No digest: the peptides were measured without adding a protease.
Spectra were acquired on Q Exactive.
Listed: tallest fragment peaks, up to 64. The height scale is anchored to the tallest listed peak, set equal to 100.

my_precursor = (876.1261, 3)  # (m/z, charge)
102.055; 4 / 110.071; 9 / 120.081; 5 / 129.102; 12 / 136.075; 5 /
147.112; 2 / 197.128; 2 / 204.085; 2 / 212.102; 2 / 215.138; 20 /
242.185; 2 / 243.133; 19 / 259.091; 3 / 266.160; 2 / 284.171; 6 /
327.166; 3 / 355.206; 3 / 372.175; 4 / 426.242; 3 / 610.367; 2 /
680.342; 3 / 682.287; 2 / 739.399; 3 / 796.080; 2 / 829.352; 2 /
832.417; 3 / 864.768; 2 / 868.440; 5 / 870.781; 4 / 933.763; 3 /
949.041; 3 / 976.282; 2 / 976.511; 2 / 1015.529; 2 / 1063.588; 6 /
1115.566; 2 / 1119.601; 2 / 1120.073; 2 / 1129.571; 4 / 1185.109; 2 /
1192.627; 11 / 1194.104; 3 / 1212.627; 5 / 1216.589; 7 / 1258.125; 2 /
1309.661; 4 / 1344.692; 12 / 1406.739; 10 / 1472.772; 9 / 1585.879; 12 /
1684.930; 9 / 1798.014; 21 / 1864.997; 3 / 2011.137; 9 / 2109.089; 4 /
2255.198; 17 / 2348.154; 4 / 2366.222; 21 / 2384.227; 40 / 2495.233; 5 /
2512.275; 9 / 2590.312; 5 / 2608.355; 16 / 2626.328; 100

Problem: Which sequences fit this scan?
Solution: LEEEDNVLVLKKSNFEEALAAHK
Assignment confidence: 99%
Could also be: none close

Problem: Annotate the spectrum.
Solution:
| m/z | ion |
|---|---|
| 102.055 | Imm-E |
| 110.071 | Imm-H |
| 120.081 | Imm-F |
| 129.102 | y1-H2O |
| 147.112 | y1 |
| 215.138 | a2 |
| 242.185 | int. LK |
| 243.133 | b2 |
| 259.091 | int. EE |
| 266.160 | y2-H2O |
| 284.171 | y2 |
| 355.206 | y3 |
| 372.175 | b3 |
| 426.242 | y4 |
| 610.367 | y6 |
| 739.399 | y7 |
| 829.352 | b7 |
| 868.440 | y8 |
| 949.041 | y17++ |
| 1015.529 | y9 |
| 1063.588 | y19++ |
| 1119.601 | y20-NH3++ |
| 1129.571 | y10 |
| 1192.627 | y21++ |
| 1216.589 | y11 |
| 1344.692 | y12 |
| 1472.772 | y13 |
| 1585.879 | y14 |
| 1684.930 | y15 |
| 1798.014 | y16 |
| 2011.137 | y18 |
| 2255.198 | y20 |
| 2366.222 | y21-H2O |
| 2384.227 | y21 |
| 2495.233 | y22-H2O |

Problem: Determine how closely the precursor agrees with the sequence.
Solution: The theoretical value, m/z 876.1289, yields a relative error of -3.2 ppm.